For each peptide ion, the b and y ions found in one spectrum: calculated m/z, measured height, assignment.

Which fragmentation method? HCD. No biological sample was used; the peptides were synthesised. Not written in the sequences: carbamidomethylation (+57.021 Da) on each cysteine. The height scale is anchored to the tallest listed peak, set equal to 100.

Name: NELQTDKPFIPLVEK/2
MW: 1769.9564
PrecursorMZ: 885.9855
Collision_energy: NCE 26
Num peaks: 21
147.113 8 y1
244.093 38 b2
276.155 23 y2
357.177 31 b3
375.224 15 y3
485.235 15 b4
585.361 100 y5
642.335 8 b11 2+
698.877 8 b12 2+
701.310 15 b6
707.901 15 y12 2+
764.443 54 y13 2+
829.405 8 b7
942.566 54 y8
1070.661 23 y9
1185.688 15 y10
1186.610 62 b10
1286.735 31 y11
1396.747 15 b12
1414.794 15 y12
1495.816 15 b13

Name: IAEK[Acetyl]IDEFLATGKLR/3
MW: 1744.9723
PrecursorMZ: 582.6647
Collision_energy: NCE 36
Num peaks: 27
175.119 18 y1
185.128 25 b2
237.163 2 y4 2+
287.687 9 y5 2+
288.203 10 y2
314.171 2 b3
323.206 7 y6 2+
379.748 3 y7 2+
416.298 5 y3
453.282 8 y8 2+
473.319 38 y4
484.277 15 b4
517.803 4 y9 2+
574.367 56 y5
597.361 3 b5
631.859 12 y11 2+
645.404 100 y6
712.388 4 b6
716.912 8 y12 2+
758.488 49 y7
781.433 2 y13 2+
841.430 6 b7
905.557 32 y8
988.499 3 b8
1034.599 19 y9
1149.626 52 y10
1262.710 25 y11

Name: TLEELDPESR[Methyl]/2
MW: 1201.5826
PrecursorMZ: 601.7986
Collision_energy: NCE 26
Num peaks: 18
189.135 2 y1
215.139 66 b2
276.167 8 y2
309.148 1 y5 2+
344.182 23 b3
365.690 2 y6 2+
405.209 2 y3
473.224 22 b4
494.733 10 y8 2+
502.262 100 y4
551.275 5 y9 2+
586.308 8 b5
617.289 63 y5
701.335 9 b6
730.373 45 y6
859.416 49 y7
988.458 100 y8
1101.542 1 y9

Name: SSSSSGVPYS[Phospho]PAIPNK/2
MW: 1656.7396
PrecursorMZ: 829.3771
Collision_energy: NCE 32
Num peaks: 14
147.113 3 y1
175.071 6 b2
261.156 8 y2
358.208 100 y3
471.293 6 y4
493.189 7 b6
533.752 9 y9 2+
592.257 6 b7
639.382 20 y6
806.381 3 y7
1066.497 49 y9
1165.565 1 y10
1222.587 3 y11
1309.619 2 y12

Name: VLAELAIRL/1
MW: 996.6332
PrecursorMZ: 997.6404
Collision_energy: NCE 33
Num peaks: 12
213.160 23 b2
284.197 35 b3
288.203 20 y2
401.287 9 y3
413.239 74 b4
472.324 32 y4
526.324 39 b5
585.408 100 y5
597.361 80 b6
710.445 21 b7
785.488 13 y7
866.546 49 b8